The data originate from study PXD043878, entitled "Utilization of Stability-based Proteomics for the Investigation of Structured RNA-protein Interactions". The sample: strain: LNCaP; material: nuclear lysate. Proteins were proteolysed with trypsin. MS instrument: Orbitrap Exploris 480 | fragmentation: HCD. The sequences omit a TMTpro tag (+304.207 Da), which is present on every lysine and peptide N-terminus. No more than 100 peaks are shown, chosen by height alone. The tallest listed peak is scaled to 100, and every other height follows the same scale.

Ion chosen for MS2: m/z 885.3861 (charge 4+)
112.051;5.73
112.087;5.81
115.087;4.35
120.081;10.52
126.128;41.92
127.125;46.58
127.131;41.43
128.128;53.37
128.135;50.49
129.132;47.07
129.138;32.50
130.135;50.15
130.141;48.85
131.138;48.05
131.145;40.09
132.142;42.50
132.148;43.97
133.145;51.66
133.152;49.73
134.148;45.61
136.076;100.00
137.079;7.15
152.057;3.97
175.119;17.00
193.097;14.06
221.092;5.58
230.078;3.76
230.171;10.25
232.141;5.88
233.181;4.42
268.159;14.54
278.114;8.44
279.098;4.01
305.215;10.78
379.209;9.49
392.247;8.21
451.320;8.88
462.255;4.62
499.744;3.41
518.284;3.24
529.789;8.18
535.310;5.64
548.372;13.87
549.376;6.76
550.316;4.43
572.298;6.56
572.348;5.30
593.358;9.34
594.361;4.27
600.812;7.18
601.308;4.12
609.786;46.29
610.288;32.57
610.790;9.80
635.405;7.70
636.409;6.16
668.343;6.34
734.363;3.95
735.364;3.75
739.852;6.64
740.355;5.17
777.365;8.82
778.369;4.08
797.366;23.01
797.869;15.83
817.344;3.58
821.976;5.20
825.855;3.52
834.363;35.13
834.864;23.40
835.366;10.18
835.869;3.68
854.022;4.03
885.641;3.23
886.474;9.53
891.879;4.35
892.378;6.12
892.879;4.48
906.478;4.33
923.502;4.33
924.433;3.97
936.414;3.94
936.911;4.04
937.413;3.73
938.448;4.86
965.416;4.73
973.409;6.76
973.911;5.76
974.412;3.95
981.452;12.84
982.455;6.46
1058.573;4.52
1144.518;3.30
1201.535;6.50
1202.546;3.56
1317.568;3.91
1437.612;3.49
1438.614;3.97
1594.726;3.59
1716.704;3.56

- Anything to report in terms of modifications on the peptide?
  Yes (deamidation on N15).

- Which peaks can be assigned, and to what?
  175.119 → y(1)
232.141 → y(2)
379.209 → y(3)
535.310 → y(4)
268.159 → y(4)^2
499.744 → y(9)^2
609.786 → y(11)^2
834.363 → y(15)^2
891.879 → y(16)^2
973.409 → y(17)^2
923.502 → b(7)
462.255 → b(7)^2
572.298 → b(9)^2
600.812 → b(10)^2
739.852 → b(12)^2
797.366 → b(13)^2
936.414 → b(15)^2
518.284 → y(4)-17
777.365 → y(7)-17
924.433 → y(8)-17
981.452 → y(9)-17
1144.518 → y(10)-17
1201.535 → y(11)-17
825.855 → y(15)-17^2
572.348 → b(3)-17
906.478 → b(7)-17
193.097 → YG-28 internal
221.092 → YG internal
230.078 → ND internal
278.114 → YN internal
279.098 → YD internal
112.087 → Imm-R-17
120.081 → Imm-F
136.076 → Imm-Y
305.215 → intact tag
126.128 → reporter
127.125 → reporter
127.131 → reporter
128.128 → reporter
128.135 → reporter
129.132 → reporter
129.138 → reporter
130.135 → reporter
130.141 → reporter
131.138 → reporter
131.145 → reporter
132.142 → reporter
132.148 → reporter
133.145 → reporter
133.152 → reporter
134.148 → reporter
137.079 → Imm-Y M+1
601.308 → b(10)^2 M+1
610.288 → y(11)^2 M+1
610.790 → y(11)^2 M+2
740.355 → b(12)^2 M+1
778.369 → y(7)-17 M+1
797.869 → b(13)^2 M+1
834.864 → y(15)^2 M+1
835.366 → y(15)^2 M+2
835.869 → y(15)^2 M+3
892.378 → y(16)^2 M+1
892.879 → y(16)^2 M+2
936.911 → b(15)^2 M+1
937.413 → b(15)^2 M+2
973.911 → y(17)^2 M+1
974.412 → y(17)^2 M+2
982.455 → y(9)-17 M+1
1202.546 → y(11)-17 M+1

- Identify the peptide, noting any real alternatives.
    RGAYGGGYGGYDDYN[+0.9840]GYNDGYGFGSDRFGR (99%)